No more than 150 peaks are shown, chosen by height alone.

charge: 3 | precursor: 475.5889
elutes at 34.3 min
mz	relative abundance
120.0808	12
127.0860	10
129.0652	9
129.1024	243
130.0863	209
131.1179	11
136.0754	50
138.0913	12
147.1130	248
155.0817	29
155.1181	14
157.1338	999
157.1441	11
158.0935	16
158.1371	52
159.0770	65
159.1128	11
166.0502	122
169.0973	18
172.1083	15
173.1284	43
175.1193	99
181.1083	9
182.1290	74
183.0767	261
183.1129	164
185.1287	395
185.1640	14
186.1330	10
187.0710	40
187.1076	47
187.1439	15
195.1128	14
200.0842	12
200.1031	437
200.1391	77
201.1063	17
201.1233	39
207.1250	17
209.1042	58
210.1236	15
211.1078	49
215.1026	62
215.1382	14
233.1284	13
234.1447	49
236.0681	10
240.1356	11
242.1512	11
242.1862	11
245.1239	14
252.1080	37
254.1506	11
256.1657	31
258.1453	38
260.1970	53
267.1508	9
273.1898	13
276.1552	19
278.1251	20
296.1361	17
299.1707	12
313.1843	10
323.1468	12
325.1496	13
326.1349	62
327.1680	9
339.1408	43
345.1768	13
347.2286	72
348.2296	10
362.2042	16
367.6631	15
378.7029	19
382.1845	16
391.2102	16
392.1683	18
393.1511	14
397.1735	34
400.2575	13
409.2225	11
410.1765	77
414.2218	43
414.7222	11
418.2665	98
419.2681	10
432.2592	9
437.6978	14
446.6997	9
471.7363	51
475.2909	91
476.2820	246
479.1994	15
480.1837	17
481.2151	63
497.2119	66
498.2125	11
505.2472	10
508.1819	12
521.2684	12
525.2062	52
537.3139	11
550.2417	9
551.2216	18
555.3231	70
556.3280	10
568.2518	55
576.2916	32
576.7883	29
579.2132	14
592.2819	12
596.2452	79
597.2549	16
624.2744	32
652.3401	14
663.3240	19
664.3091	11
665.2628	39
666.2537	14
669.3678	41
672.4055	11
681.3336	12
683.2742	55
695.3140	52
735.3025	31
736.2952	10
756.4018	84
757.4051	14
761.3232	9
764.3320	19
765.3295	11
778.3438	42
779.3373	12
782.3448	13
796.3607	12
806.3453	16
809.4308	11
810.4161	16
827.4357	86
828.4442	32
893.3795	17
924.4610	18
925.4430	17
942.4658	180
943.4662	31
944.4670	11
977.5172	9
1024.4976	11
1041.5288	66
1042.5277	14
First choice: ALAQVDASNHASLK [99%]
Formula: C60H101N19O21; Mass error: +2.1 ppm; Matched intensity: 58%; Bond coverage: 11 of 13; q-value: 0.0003; From protein: Small ribosomal subunit protein uS9 (rpsI, Q73PE6); Position in protein: 80-93
Fragment assignments:
m/z 157.1338: a2
m/z 200.1031: int. AQ
m/z 185.1287: b2
m/z 147.1130: y1
m/z 129.1024: y1-H2O
m/z 130.0863: y1-NH3
m/z 942.4658: y9
m/z 418.2665: y4
m/z 827.4357: y8
m/z 410.1765: int. ASNH
m/z 347.2286: y3
m/z 555.3231: y5
m/z 1041.5288: y10
m/z 159.0770: int. AS
m/z 215.1026: int. VD
m/z 209.1042: int. HA
m/z 260.1970: y2
m/z 158.1371: a2 13C
m/z 471.7363: y9^2
m/z 187.1076: int. VD-CO
m/z 414.2218: y8^2
m/z 339.1408: int. SNH
m/z 187.0710: int. DA
m/z 201.1233: y4-NH3^2
m/z 252.1080: int. NH
m/z 576.2916: y11-H2O^2
m/z 828.4442: y8 13C
m/z 943.4662: y9 13C
m/z 256.1657: b3
m/z 576.7883: y11-H2O^2 13C
m/z 278.1251: int. HAS-H2O
m/z 378.7029: y7^2
m/z 924.4610: y9-H2O
m/z 925.4430: y9-NH3
m/z 296.1361: int. HAS
m/z 201.1063: int. AQ 13C
m/z 810.4161: y8-NH3
m/z 172.1083: int. AQ-CO
m/z 1042.5277: y10 13C
m/z 400.2575: y4-H2O
m/z 299.1707: int. AQV
m/z 521.2684: y10^2
m/z 323.1468: int. NHA
m/z 1024.4976: y10-NH3
m/z 944.4670: y9 13C2
m/z 537.3139: y5-H2O
m/z 414.7222: y8^2 13C
m/z 242.1862: y2-H2O
m/z 409.2225: int. HASL
m/z 809.4308: y8-H2O
m/z 348.2296: y3 13C
m/z 186.1330: b2 13C
m/z 556.3280: y5 13C
m/z 419.2681: y4 13C
m/z 181.1083: int. HA-CO

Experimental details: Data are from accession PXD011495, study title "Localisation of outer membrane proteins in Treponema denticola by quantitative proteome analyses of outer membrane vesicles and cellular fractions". This sample is of Treponema denticola ATCC 35405 origin. Sample conditions: strain: ATCC 35405. Proteins were cut into peptides with trypsin. These are HCD spectra acquired on Q Exactive.